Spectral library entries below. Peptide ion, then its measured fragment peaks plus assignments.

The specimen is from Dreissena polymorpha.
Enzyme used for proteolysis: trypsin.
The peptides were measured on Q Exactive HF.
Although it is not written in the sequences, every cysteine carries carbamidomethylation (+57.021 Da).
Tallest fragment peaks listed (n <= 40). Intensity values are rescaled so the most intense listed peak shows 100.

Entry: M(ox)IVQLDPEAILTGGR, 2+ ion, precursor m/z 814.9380
[120.081]=13.93|[129.102]=10.66|[136.076]=6.13|[141.102]=2.45|[169.133]=18.87
[175.119]=7.60 y1|[178.134]=2.40|[197.128]=5.12 b2-CH4SO|[215.139]=5.47 LT internal|[223.156]=11.81
[228.134]=11.67 VQ internal|[233.132]=45.97 a2|[243.134]=4.18|[251.149]=6.37|[261.127]=28.98 b2
[268.165]=4.15|[274.121]=2.40|[286.139]=5.40|[289.160]=4.35 y3|[296.196]=5.84 b3-CH4SO
[298.139]=2.19 PEA internal|[303.176]=2.49|[360.195]=33.59 b3|[369.213]=2.67|[390.208]=6.68 y4
[436.225]=4.53|[488.253]=6.15 b4|[503.294]=7.24 y5|[616.377]=2.40 y6|[652.303]=4.24
[687.414]=7.32 y7|[767.334]=4.79|[880.412]=2.64|[913.510]=100.00 y9|[1028.536]=27.71 y10
[1141.624]=15.87 y11|[1142.613]=8.62|[1252.661]=8.61 y12-NH3|[1269.683]=16.82 y12|[1368.749]=13.29 y13
Confidence in the match: high

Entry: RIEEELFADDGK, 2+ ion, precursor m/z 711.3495
[102.055]=8.04 immonium E|[110.072]=49.19|[120.081]=30.52 immonium F|[129.102]=58.54 y1-H2O|[130.065]=12.90
[130.086]=18.58 y1-NH3|[136.075]=18.31|[147.113]=30.40 y1|[170.061]=4.57|[175.119]=18.26
[186.123]=13.55 y2-H2O|[187.108]=7.57 y2-NH3|[204.134]=100.00 y2|[214.944]=4.90|[301.150]=11.49 y3-H2O
[319.161]=62.99 y3|[416.175]=10.13 y4-H2O|[434.191]=16.10 y4|[458.270]=9.45|[469.281]=5.93
[505.226]=13.37 y5|[591.298]=9.08|[640.293]=8.01 b5-NH3|[648.277]=10.31|[657.320]=22.58 b5
[702.347]=16.53 prec-H2O++|[702.844]=17.90 prec-H2O++ isotope|[753.385]=15.99 b6-NH3|[754.370]=12.84|[770.406]=26.10 b6
[869.389]=22.96|[889.480]=12.93 a7|[917.470]=23.22 b7|[960.518]=15.19 a8|[988.507]=19.98 b8
[1055.486]=10.72|[1103.534]=51.22 b9|[1121.549]=10.56|[1218.569]=43.33 b10|[1275.584]=8.57 b11
Confidence in the match: high